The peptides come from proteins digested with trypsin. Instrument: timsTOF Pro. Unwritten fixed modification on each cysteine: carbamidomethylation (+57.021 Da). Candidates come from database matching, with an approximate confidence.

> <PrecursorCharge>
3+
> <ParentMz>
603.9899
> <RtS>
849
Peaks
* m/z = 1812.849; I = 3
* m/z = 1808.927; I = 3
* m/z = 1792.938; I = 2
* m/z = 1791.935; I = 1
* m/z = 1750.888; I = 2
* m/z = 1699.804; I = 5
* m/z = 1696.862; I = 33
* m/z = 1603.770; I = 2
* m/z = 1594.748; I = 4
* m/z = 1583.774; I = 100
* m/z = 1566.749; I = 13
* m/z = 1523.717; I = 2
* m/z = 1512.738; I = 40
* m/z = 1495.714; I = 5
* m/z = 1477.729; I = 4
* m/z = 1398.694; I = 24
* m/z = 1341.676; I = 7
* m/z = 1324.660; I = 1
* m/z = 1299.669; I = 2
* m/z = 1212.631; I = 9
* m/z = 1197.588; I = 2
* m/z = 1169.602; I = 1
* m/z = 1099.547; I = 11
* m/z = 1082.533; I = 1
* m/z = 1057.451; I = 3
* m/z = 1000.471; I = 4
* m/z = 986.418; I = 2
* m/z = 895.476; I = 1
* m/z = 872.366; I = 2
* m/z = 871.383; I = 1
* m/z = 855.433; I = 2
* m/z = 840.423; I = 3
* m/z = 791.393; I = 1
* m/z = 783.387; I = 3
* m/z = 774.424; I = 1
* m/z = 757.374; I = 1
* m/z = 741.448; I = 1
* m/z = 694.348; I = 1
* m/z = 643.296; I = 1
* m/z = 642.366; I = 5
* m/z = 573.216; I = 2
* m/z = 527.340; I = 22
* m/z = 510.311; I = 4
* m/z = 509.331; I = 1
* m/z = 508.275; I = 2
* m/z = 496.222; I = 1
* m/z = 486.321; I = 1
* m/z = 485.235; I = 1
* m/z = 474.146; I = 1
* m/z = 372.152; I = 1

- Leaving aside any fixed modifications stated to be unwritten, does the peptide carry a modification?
  No, there is none to report.

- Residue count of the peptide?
  Residues: 16.

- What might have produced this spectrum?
  ILANGEIVQDDDPRVR [0.99]

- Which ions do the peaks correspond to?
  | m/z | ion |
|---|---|
| 372.152 | int(ANGE) |
| 474.146 | int(QDDD) |
| 509.331 | y4-H2O |
| 510.311 | y4-NH3 |
| 527.340 | y4 |
| 642.366 | y5 |
| 783.387 | y14-H2O^2 |
| 840.423 | y15-NH3^2 |
| 1000.471 | y8 |
| 1099.547 | y9 |
| 1212.631 | y10 |
| 1341.676 | y11 |
| 1398.694 | y12 |
| 1495.714 | y13-NH3 |
| 1512.738 | y13 |
| 1566.749 | y14-NH3 |
| 1583.774 | y14 |
| 1696.862 | y15 |